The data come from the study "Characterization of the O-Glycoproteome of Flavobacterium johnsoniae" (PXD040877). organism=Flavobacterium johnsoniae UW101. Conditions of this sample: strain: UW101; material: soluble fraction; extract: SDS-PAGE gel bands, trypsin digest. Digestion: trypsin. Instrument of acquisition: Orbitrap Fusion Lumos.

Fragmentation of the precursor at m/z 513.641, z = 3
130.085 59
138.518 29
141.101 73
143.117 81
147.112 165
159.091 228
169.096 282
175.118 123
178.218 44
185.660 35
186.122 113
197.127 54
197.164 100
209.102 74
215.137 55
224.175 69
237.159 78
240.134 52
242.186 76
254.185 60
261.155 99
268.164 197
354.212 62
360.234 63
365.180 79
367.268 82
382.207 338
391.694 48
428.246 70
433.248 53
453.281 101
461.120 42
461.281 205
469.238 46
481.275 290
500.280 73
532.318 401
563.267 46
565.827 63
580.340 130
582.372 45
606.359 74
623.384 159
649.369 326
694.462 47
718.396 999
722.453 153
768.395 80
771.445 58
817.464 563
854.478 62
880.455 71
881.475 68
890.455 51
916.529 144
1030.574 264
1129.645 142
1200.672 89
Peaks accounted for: y6 = 718.396 | y7 = 817.464 | y5 = 532.318 | internal-PAVN = 382.207 | y12++ = 649.369 | internal-PAVNV = 481.275 | internal-PA = 169.096 | y9 = 1030.574 | imm W = 159.091 | y4 = 461.281 | internal-PAV = 268.164 | b6 = 623.384 | b7 = 722.453 | y8 = 916.529 | y10 = 1129.645 | internal-PAVNVV = 580.340 | y1 = 175.118 | internal-GK = 186.122 | y11 = 1200.672 | b2 = 242.186 | b6-NH3 = 606.359 | internal-PA-CO = 141.101 | b2-H2O = 224.175 | y3 = 360.234 | b4-NH3++ = 197.127 | y12+++ = 433.248 | a7 = 694.462
Proposed sequence: KIPAVNVVWATGKR [confident]
Molecular formula: C71H119N21O17; Calculated monoisotopic mass: 1537.9093 Da; Bond coverage: 11 of 13; Protein: Thiamine diphosphokinase (Fjoh_2175, A5FHW2); Species: Flavobacterium johnsoniae; Stretches of unproven order: K1-I2, G12-K13